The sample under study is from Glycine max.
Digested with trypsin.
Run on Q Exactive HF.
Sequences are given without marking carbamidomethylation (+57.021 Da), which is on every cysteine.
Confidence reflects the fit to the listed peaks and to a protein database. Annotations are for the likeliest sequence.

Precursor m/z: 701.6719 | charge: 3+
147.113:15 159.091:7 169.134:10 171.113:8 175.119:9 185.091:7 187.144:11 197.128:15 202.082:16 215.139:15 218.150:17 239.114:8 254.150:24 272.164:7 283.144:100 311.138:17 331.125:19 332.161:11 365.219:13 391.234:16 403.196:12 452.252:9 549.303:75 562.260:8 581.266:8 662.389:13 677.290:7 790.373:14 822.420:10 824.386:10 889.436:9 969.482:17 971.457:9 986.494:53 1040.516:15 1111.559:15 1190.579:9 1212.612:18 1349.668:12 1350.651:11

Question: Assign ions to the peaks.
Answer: a2 at 283.144, y5 at 549.303, internal-NSE at 331.125, y11 at 1212.612, y2 at 218.150, y8 at 969.482, b2 at 311.138, internal-NS at 202.082, y9 at 1040.516, y1 at 147.113, y10 at 1111.559, y6 at 662.389, y3 at 365.219, y12 at 1349.668, y7-NH3^2+ at 403.196, internal-PSF at 332.161, y7 at 822.420, y4 at 452.252, internal-HT at 239.114, internal-PS at 185.091

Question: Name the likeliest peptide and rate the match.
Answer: FYNSEIHTAAFCLPSFAK 0.99

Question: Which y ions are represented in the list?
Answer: y1, y2, y3, y4, y5, y6, y7, y8, y9, y10, y11 and y12.